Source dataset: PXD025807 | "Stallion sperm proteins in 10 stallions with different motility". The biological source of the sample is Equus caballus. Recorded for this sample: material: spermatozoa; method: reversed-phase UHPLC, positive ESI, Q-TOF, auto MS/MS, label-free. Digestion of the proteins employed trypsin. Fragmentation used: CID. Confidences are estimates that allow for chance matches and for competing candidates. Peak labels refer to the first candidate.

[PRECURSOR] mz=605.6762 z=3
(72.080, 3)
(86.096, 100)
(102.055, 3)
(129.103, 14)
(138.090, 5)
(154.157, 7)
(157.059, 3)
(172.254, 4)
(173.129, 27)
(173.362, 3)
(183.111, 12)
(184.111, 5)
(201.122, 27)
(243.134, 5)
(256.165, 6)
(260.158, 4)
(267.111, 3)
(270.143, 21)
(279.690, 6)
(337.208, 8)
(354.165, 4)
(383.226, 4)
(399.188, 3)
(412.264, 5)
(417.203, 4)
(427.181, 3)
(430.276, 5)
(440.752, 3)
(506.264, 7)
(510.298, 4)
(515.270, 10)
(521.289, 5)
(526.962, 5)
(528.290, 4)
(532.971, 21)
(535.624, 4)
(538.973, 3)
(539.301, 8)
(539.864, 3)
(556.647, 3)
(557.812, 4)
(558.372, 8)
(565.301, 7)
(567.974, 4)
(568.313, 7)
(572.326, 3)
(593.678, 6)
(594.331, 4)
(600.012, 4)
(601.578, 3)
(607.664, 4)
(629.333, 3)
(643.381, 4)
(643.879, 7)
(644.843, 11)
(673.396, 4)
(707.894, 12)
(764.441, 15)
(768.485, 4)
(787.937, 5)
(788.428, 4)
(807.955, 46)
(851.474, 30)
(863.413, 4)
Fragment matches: 558.372 y(5), 279.690 y(5)^2, 673.396 y(6) +D, 337.208 y(6)^2, 643.381 y(11)^2, 707.894 y(12)^2 +E, 764.441 y(13)^2 +I, 807.955 y(14)^2 +S, 538.973 y(14)^3, 851.474 y(15)^2 +S, 201.122 b(2) +LS, 515.270 b(9)^2, 629.333 b(11)^2 +ID, 129.103 y(1)-18, 768.485 y(7)-18, 183.111 b(2)-18, 270.143 b(3)-18, 383.226 b(4)-18, 506.264 b(9)-18^2, 173.129 a(2), 260.158 a(3), 600.012 p-17^3, 243.134 internal IE, 256.165 internal VGV, 412.264 internal VGVR, 72.080 immonium V, 86.096 immonium L/I, 102.055 immonium E
Call: LSSIEELKEIDVGVRK
Confidence: secure
Error: -4.5 ppm
Share of listed intensity explained: 68%
Backbone bonds with an ion: 8 of 15
Precursor neutral mass: 1814.007 Da